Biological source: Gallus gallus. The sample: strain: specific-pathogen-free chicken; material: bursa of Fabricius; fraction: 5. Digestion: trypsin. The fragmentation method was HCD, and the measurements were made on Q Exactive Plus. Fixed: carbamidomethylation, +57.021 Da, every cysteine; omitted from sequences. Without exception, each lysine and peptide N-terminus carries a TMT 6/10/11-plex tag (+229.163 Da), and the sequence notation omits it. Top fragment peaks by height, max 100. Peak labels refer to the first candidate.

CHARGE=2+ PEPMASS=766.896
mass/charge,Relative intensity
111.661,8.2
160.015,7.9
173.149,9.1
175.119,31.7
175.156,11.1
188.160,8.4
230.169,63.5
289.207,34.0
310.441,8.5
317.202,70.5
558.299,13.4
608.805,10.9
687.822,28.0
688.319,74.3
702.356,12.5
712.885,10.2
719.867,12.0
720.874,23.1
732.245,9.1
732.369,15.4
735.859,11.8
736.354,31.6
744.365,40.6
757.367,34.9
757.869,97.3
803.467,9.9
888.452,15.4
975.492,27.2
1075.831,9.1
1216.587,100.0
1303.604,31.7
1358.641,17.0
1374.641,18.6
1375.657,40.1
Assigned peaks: y1 = 175.119; whole tag = 230.169; a1 = 289.207; b1 = 317.202; b4 = 558.299; y13^2 = 608.805; y7 = 702.356; b6 = 732.369; b8 = 888.452; b9 = 975.492; y13 = 1216.587
Ranked matches:
1. SPGSSSVGSPASQR (0.99)
Mods: only the fixed ones | Bonds covered: 7 of 13 | From protein: LIM domain kinase 1 (LIMK1, Q8QFP8) | Protein positions: 309-322 | Protein's organism: Gallus gallus